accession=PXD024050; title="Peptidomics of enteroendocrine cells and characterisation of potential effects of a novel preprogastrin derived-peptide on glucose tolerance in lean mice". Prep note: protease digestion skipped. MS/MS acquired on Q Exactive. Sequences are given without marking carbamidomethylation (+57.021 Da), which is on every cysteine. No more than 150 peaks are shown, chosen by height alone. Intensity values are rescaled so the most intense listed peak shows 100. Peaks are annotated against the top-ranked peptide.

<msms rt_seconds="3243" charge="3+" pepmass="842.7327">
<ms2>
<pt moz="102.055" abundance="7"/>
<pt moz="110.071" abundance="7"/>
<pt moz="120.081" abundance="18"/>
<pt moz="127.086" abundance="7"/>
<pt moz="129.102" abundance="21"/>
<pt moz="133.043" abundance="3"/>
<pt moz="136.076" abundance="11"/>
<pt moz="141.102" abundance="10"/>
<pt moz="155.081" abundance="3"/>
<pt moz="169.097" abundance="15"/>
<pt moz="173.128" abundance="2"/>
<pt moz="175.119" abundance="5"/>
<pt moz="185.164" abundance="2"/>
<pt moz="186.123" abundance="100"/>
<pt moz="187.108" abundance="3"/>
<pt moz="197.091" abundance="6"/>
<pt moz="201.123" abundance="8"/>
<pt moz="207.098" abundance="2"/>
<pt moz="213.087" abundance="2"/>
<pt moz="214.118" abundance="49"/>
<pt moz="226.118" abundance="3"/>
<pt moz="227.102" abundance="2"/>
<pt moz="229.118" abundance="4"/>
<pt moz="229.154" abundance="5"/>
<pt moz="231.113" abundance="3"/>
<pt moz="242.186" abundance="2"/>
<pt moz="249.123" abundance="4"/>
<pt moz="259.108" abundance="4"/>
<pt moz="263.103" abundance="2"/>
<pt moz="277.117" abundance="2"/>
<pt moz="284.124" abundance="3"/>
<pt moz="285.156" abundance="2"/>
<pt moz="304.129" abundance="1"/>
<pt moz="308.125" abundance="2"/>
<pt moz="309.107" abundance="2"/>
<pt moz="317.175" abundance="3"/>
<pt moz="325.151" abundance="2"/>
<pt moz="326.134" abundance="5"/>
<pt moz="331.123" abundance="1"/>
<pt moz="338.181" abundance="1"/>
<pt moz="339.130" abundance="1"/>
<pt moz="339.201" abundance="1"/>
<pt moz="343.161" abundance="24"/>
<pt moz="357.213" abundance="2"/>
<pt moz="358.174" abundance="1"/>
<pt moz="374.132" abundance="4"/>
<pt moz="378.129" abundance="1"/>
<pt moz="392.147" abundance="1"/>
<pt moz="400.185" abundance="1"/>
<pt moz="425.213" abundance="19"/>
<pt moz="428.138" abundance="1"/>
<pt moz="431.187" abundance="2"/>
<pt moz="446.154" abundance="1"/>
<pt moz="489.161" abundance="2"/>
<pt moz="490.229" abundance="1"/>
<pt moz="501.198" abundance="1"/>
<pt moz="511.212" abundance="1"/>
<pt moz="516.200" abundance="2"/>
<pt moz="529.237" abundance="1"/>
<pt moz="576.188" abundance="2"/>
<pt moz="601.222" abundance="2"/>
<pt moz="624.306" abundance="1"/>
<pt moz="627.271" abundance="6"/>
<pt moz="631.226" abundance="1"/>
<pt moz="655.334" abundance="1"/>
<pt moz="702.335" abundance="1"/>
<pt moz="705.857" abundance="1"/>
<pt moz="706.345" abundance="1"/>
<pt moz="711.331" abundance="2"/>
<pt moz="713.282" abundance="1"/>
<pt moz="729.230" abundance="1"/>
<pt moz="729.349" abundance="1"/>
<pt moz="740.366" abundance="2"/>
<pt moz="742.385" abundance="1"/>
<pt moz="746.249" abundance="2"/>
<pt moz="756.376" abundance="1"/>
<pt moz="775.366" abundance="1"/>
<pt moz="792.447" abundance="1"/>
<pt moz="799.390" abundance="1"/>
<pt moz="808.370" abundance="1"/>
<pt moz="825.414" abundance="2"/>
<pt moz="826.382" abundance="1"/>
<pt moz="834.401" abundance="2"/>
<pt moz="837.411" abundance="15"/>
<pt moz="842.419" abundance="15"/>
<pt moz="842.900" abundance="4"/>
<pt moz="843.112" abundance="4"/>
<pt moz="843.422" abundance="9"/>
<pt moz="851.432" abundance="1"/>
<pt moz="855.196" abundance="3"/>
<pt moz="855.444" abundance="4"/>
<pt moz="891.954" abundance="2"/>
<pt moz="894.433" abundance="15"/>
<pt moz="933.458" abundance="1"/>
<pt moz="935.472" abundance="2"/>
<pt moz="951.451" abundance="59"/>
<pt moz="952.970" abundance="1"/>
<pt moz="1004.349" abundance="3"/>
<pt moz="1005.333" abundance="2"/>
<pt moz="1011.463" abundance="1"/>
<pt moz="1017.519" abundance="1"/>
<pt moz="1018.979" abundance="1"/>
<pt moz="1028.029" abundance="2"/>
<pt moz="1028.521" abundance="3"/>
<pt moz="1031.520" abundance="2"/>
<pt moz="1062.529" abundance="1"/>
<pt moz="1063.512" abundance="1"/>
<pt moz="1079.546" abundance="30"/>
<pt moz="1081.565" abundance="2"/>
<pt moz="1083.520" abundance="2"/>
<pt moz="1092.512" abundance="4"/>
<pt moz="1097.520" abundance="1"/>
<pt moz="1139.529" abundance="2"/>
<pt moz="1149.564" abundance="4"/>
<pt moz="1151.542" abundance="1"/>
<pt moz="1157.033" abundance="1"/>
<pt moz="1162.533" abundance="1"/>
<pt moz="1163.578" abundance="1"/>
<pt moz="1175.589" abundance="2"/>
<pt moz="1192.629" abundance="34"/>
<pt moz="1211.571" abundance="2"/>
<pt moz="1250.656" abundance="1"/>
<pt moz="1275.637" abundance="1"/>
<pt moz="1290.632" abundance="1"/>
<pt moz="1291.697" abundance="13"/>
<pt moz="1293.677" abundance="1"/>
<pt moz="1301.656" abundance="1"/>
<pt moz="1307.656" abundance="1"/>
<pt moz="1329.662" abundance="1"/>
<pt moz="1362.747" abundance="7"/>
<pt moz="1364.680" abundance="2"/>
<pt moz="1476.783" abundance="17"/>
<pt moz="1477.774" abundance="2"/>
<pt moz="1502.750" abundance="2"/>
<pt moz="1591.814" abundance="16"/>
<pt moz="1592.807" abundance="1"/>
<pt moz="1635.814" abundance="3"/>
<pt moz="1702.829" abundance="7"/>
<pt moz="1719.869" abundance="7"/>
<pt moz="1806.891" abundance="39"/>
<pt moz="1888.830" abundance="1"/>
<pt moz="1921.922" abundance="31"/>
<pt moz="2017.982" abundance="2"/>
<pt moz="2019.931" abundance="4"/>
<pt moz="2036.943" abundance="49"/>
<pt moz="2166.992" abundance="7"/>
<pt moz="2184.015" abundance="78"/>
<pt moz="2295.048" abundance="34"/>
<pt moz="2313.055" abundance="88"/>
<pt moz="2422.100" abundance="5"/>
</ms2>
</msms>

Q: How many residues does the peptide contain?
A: Residues: 23.

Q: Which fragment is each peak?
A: a2 (186.123); y21 (2313.055); y20 (2184.015); y9 (951.451); b2 (214.118); y19 (2036.943); y17 (1806.891); y11 (1192.629); y21-H2O (2295.048); y18 (1921.922); y10 (1079.546); b3 (343.161); y3 (425.213); immonium F (120.081); y14 (1476.783); y15 (1591.814); y8 (894.433); y7 (837.411); y12 (1291.697); immonium Y (136.076); int. LS (201.123); y16 (1719.869); immonium E (102.055); y13 (1362.747); y16-NH3 (1702.829); int. GP-CO (127.086); y20-NH3 (2166.992); y5 (627.271); b2-NH3 (197.091); y1 (175.119); b3-NH3 (326.134); y19-NH3 (2019.931); int. VE (229.118); y20++ (1092.512); int. EF-CO (249.123); int. EFD-H2O (374.132); int. EF-H2O (259.108); int. GP (155.081); int. NAV (285.156); int. LK (242.186); b3-H2O (325.151); int. LS-CO (173.128); int. EF (277.117); y14 iso1 (1477.774); int. FD (263.103); int. DNAV (400.185); int. DSQ (331.123); y2 (338.181); y15 iso1 (1592.807); y16-H2O++ (851.432); b15-NH3++ (808.370); y10-NH3 (1062.529); b4 (490.229); y19++ (1018.979); y21++ (1157.033); int. FDD (378.129); int. EFD (392.147); int. DDSQ (446.154)

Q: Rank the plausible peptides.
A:
  NVEFDDSQDNAVLKGGPLSDSYR	0.99

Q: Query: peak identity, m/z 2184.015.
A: The m/z 2184.015 peak is y20, meaning the last 20 residues (FDDSQDNAVLKGGPLSDSYR), charge 1+.

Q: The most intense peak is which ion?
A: What appears at m/z 186.123 is a2, namely the first 2 residues (NV), charge 1+, minus CO.

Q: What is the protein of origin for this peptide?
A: Carbonic anhydrase 2 (Ca2, P00920), residues 67 to 89; it is shared, with other genes numbering 1.